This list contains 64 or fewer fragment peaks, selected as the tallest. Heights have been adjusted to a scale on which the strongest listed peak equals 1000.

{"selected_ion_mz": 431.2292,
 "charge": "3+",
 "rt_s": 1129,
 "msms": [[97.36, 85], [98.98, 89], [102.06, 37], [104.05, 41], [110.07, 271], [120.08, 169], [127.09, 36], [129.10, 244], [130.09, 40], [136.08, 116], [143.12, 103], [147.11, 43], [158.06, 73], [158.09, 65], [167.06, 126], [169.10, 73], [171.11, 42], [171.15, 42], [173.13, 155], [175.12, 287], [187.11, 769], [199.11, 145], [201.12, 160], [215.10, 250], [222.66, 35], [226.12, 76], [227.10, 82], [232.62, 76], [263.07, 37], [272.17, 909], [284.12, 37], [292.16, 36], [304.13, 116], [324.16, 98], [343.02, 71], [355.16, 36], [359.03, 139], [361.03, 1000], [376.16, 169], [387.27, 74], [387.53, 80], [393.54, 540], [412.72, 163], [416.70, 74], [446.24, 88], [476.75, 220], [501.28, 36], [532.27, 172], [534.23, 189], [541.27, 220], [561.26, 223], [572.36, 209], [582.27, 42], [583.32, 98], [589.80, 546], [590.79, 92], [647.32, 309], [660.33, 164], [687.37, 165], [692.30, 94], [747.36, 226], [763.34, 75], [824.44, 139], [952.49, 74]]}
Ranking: {"IPEGAHDGQVIR": "99%"}
Formula: C55H90N18O18 | Theoretical neutral mass: 1290.6680 Da | Mass error: -1.8 ppm | Backbone bonds with an ion: 8 of 11 | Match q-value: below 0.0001 | Source protein: Chaperone DnaJ domain protein (Pden_0507, A1AZC5) | Precursor neutral mass: 1290.666 Da | Residues whose order the peaks leave open: G4-A5, G8-Q9, V10-I11
Annotated peaks:
Imm-E	102.06
Imm-H	110.07
y1-NH3	158.09
y1	175.12
int PEG	284.12
int PEGA	355.16
y3	387.27
y11(3+)	393.54
y7(2+)	412.72
y9(2+)	476.75
y10-H2O(2+)	532.27
y10(2+)	541.27
y5	572.36
y11(2+)	589.80
y6	687.37
y7	824.44
y9	952.49

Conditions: The specimen is from Paracoccus denitrificans SD1. The study asks which enzymes let Paracoccus denitrificans grow on the PET monomer ethylene glycol. Label-free whole-cell proteomics compared cells grown on ethylene glycol with cells grown on glyoxylate, and also profiled laboratory-evolved strains grown on ethylene glycol. Cell pellets lysed in detergent with heat and sonication, reduced (TCEP), alkylated (iodoacetamide), SP3 cleanup and tryptic digest, C18 desalting; nanoLC C18 reversed-phase, Orbitrap, data-independent acquisition. Conditions of this sample: material: cells. Digestion: trypsin. Data were collected with HCD fragmentation on Orbitrap Exploris 480.